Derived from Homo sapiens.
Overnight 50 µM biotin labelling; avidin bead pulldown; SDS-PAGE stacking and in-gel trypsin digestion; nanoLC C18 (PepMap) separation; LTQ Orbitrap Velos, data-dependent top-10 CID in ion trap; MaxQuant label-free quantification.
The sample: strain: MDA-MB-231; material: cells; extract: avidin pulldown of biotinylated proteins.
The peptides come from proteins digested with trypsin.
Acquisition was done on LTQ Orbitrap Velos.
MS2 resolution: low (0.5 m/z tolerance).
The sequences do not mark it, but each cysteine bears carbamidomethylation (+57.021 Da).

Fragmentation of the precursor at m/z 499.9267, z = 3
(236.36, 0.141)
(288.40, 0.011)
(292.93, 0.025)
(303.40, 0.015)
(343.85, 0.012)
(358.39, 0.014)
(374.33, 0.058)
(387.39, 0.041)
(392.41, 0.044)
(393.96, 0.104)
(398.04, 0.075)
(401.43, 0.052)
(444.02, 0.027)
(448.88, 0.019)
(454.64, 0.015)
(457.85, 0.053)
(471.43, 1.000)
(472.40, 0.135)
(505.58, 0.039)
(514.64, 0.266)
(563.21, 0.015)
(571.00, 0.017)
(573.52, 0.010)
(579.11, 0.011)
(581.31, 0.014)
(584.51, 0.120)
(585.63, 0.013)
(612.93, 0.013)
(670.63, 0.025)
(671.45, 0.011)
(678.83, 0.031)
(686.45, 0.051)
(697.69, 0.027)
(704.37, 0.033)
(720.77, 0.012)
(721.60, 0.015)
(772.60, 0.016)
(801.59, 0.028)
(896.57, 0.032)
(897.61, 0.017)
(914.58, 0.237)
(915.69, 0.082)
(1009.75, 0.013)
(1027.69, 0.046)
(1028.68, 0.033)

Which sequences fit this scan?
AASQGSDSPLLPAQR
Confidence: confident, 99%
Runners-up: -

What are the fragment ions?
ion	m/z
y4^2	236.36
y5^2	292.93
y3	374.33
a5	387.39
b9-H2O^2	392.41
y7^2	398.04
b9^2	401.43
b10^2	457.85
y4	471.43
y4+i	472.40
b11-H2O^2	505.58
b11^2	514.64
y5	584.51
y5+i	585.63
b8-H2O	686.45
y6	697.69
b8	704.37
b9	801.59
b10-H2O	896.57
b10-H2O+i	897.61
b10	914.58
b10+i	915.69
b11	1027.69
b11+i	1028.68

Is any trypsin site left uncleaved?
No, none.

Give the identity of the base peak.
For m/z 471.43, the assignment is y4: the last 4 residues (PAQR), charge 1+.

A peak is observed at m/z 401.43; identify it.
Peak at m/z 401.43, assigned b9^2: the first 9 residues (AASQGSDSP), charge 2+.

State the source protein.
SH3 and PX domain-containing protein 2A (SH3PXD2A, Q5TCZ1), residues 1036 to 1050.